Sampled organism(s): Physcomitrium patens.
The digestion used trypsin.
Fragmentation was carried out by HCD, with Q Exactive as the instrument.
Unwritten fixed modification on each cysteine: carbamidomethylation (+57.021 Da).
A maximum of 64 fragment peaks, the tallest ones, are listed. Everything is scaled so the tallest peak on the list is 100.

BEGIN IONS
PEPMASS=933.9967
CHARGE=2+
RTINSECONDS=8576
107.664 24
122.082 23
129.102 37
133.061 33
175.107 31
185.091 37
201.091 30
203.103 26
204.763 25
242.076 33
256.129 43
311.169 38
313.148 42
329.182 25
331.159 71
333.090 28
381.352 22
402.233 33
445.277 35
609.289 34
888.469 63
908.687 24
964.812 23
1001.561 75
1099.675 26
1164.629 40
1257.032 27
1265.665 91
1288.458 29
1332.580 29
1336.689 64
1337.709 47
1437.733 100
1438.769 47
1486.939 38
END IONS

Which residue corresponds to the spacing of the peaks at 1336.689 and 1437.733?
Delta = 101.044; match: threonine (T) (residue mass 101.048).

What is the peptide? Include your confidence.
TTAGVTATYLNDTIAAGVK
Conf.: confident

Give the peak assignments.
129.102 -> y1-H2O, 175.107 -> a2, 185.091 -> b2-H2O, 203.103 -> b2, 256.129 -> b3-H2O, 313.148 -> b4-H2O, 329.182 -> int. TAGV, 331.159 -> b4, 445.277 -> y5, 888.469 -> y9, 1001.561 -> y10, 1164.629 -> y11, 1265.665 -> y12, 1336.689 -> y13, 1437.733 -> y14

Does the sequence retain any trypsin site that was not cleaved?
There are none.

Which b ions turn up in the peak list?
b2 and b4.

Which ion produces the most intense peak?
Identity of m/z 1437.733: y14 - the last 14 residues (TATYLNDTIAAGVK), charge 1+.